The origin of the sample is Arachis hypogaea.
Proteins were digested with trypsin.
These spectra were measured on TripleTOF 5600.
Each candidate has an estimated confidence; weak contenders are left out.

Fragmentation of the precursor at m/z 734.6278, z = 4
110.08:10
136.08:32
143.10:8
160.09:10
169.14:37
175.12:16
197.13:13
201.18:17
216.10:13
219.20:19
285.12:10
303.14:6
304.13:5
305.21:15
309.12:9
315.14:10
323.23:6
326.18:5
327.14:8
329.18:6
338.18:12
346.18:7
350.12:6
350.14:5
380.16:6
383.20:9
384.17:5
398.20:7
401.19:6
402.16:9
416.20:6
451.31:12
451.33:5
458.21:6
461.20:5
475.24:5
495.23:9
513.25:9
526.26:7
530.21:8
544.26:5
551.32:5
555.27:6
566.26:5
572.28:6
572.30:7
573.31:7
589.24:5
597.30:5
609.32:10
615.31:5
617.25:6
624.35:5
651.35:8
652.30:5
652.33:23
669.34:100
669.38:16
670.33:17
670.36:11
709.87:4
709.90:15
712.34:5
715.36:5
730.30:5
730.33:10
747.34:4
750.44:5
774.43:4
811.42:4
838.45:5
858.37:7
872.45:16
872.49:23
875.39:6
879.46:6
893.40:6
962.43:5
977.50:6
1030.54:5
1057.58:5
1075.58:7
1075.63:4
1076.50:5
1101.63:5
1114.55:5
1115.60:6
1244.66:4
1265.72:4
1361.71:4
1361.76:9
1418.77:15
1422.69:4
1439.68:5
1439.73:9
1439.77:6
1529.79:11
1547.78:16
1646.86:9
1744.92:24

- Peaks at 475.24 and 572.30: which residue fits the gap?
  That is a gap of 97.06, so it matches proline (P) (residue mass 97.05).

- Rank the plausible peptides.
  LSQSQADYISVPVEGPYK(itraq8)PPHYR
P(correct): 99%

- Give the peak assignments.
  imm. Y = 136.08 | y1 = 175.12 | intact tag = 305.21 | b3 = 329.18 | y2 = 338.18 | b4-H2O = 398.20 | int(SQAD) = 402.16 | y3-NH3 = 458.21 | y3 = 475.24 | int(PPHY) = 495.23 | b5-H2O = 526.26 | b5 = 544.26 | y6²⁺ = 551.32 | y4-NH3 = 555.27 | y4 = 572.30 | b6-H2O = 597.30 | b6 = 615.31 | y7-NH3²⁺ = 624.35 | y5-NH3 = 652.33 | y5 = 669.34 | y9²⁺ = 709.90 | b7-H2O = 712.34 | b7 = 730.33 | y10²⁺ = 774.43 | y12²⁺ = 872.49 | b8-H2O = 875.39 | b8 = 893.40 | b10-NH3 = 1076.50 | y6 = 1101.63 | y8 = 1361.76 | y9 = 1418.77 | y10-H2O = 1529.79 | y11 = 1646.86